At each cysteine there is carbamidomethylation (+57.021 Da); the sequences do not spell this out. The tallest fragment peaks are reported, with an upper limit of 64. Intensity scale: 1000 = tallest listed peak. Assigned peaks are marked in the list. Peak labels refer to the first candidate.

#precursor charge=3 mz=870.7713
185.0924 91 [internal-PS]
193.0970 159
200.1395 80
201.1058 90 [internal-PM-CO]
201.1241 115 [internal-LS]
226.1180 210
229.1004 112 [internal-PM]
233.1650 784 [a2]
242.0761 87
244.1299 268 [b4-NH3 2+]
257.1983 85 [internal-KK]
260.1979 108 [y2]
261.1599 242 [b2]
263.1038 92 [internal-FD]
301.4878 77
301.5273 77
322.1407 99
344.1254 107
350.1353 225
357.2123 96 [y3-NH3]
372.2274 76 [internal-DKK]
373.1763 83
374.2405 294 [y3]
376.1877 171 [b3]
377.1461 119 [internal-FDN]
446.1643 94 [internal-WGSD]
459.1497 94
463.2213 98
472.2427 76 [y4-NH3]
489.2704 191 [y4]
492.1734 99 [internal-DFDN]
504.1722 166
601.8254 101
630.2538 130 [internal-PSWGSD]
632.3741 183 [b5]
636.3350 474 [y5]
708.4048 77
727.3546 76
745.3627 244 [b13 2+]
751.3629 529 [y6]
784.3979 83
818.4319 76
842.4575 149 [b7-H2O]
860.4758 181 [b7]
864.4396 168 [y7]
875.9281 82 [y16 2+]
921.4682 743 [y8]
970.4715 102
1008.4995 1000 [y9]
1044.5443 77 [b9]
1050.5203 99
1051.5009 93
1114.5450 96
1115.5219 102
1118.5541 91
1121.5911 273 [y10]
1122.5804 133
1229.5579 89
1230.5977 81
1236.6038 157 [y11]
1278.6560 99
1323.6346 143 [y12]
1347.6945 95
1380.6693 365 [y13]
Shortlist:
* LFDKKPMPSWGSDLSGIDFDNIK [secure]
Calculated mass: 2609.2836 Da; Precursor mass error: +3.3 ppm; Share of listed intensity explained: 73%; Protein: Fe-S cluster assembly protein SufB (sufB, A0ABY6I3C7); Precursor neutral mass: 2609.292 Da

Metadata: The sample was taken from Streptomyces peucetius subsp. caesius. The peptides come from proteins digested with trypsin. Precursors were fragmented using HCD; instrument: Q Exactive HF.